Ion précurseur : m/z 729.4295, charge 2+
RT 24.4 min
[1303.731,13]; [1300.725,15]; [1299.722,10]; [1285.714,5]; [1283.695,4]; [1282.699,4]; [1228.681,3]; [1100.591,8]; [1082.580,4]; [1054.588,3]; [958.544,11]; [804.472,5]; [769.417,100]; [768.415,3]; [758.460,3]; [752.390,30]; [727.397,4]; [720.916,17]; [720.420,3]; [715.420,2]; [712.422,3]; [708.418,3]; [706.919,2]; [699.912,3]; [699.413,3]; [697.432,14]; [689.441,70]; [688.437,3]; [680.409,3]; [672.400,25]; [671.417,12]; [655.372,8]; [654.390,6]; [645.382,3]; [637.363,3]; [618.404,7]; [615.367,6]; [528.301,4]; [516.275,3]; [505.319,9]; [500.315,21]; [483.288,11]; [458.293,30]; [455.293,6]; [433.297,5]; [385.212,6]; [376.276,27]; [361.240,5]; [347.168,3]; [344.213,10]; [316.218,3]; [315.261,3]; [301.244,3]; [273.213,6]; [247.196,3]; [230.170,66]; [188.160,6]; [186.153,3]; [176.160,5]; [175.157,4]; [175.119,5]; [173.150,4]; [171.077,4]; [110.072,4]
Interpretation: [TMT6plex]-NRPGN[Deamidated]ALEK[TMT6plex] - 99%
Modifications: a TMT 6/10/11-plex tag on the N-terminus, deamidation on N5 and a TMT 6/10/11-plex tag on K9
Elemental formula: C57[13C]8H110N16[15N]2O19
Precursor mass error: +2.8 ppm
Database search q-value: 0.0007
Protein match: Cytochrome b-c1 complex subunit 1, mitochondrial (Uqcrc1, Q9CZ13)
Species: Mus musculus
Measured neutral mass: 1456.844 Da
Annotated peaks: 769.417 = b5; 689.441 = y4; 230.170 = whole tag; 752.390 = b5-NH3; 376.276 = y1; 500.315 = b2; 720.916 = parent-NH3 2+; 483.288 = b2-NH3; 958.544 = y7; 344.213 = b1; 505.319 = y2; 618.404 = y3; 654.390 = b4; 385.212 = b5 2+; 804.472 = y5; 1082.580 = b8; 1054.588 = a8; 316.218 = a1; 637.363 = b4-NH3; 720.420 = parent-H2O 2+

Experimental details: Sample from Mus musculus. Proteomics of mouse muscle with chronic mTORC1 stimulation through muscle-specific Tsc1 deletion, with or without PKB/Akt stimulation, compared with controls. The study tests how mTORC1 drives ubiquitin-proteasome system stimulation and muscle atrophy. Experimental condition: material: skeletal muscle. The proteins had been digested by trypsin. Note that the instrument was Q Exactive HF.